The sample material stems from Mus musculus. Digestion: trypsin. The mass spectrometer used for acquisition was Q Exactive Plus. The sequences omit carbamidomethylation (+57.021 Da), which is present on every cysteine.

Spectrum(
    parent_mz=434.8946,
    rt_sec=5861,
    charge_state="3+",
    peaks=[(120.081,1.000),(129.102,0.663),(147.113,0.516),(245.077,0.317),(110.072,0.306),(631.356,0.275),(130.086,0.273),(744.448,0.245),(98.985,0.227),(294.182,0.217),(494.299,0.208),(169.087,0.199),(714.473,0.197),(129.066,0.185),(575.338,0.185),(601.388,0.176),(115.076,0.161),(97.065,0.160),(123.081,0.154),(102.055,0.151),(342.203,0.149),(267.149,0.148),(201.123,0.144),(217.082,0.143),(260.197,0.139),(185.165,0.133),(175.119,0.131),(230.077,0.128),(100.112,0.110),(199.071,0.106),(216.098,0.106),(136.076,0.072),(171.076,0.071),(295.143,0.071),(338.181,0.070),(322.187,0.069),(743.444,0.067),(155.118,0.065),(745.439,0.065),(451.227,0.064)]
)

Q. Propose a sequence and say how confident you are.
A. TNDEVIHSIFK
Match probability: 99%

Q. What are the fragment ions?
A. imm. E at 102.055, imm. H at 110.072, imm. F at 120.081, y_1-H2O at 129.102, y_1-NH3 at 130.086, y_1 at 147.113, b_2-NH3 at 199.071, internal SI at 201.123, b_2 at 216.098, internal DE-CO at 217.082, internal ND at 230.077, internal DE at 245.077, y_2 at 294.182, internal IHS at 338.181, internal EVI at 342.203, y_4 at 494.299, y_5 at 631.356, y_6 at 744.448

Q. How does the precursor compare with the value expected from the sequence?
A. The theoretical m/z is 434.8945, which gives an error of +0.3 ppm.

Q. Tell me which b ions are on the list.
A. b2.

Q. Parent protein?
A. Transportin-3 (Tnpo3, Q6P2B1), residues 356 to 366.